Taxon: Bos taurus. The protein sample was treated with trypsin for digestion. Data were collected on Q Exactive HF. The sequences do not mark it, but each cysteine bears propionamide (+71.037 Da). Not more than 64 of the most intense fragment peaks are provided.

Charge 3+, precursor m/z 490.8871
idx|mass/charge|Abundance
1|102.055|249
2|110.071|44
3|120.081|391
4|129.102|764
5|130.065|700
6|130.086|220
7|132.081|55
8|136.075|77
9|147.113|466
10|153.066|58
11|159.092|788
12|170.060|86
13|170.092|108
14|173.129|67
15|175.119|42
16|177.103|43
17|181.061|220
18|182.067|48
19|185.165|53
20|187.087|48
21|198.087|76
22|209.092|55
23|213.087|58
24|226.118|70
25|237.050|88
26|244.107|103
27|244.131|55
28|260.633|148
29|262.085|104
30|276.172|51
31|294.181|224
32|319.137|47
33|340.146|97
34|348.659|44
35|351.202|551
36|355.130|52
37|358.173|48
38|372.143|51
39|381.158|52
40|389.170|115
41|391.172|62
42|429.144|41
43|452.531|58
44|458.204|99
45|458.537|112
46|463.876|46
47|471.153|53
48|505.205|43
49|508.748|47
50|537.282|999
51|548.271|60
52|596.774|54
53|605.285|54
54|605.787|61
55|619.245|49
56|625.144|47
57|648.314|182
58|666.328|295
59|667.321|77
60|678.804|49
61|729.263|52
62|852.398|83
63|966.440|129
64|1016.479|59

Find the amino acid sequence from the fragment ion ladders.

Precursor: m/z 490.8871; charge: 3+; neutral mass: 1469.639 Da.

y ions: C-terminus first, starting mass water plus a proton (19.018):
y1 147.113: +128.095 = K
y2 294.181: +147.068 = F
y3 351.202: +57.021 = G
y4 537.282: +186.080 = W
y5 666.328: +129.046 = E
y6 852.398: +186.070 = W
y7 966.440: +114.042 = N
Subtracting the last y ion from MH+: 504.21 = an unassigned stretch

b series from the N-terminal end, starting value H+ (1.007):
b2 262.085: +261.078 = a gap (could be C(+71.04) + S, or M(+15.99) + N, in either order)
b4 505.205: +243.120 = a gap (could be D + K, or G + W, or R + S, in either order)
b5 619.245: +114.040 = N

Combined: <gap 261.078><gap 243.120>NWEWGFK. These steps give only the mass of each gap.

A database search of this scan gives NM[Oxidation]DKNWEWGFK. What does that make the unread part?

The gap of 261.078 is NM[Oxidation], calculated 261.078.
The gap of 243.120 is DK, calculated 243.122.
The whole peptide comes to 1469.640 Da, against 1469.639 measured.

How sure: 99%
Ions assigned:
| m/z | ion |
|---|---|
| 147.113 | y1+ |
| 294.181 | y2+ |
| 351.202 | y3+ |
| 537.282 | y4+ |
| 666.328 | y5+ |
| 852.398 | y6+ |
| 966.440 | y7+ |
| 605.285 | y9++ |
| 678.804 | y10++ |
| 262.085 | b2+ |
| 505.205 | b4+ |
| 619.245 | b5+ |
| 129.102 | y1-H2O+ |
| 130.086 | y1-NH3+ |
| 276.172 | y2-H2O+ |
| 260.633 | y4-NH3++ |
| 648.314 | y5-H2O+ |
| 596.774 | y9-NH3++ |
| 198.087 | b2-CH4SO+ |
| 244.107 | b4-H2O++ |
| 244.131 | int(DK) |
| 358.173 | int(DKN) |
| 102.055 | Imm-E |
| 120.081 | Imm-F |
| 159.092 | Imm-W |
| 605.787 | y9++ iso1 |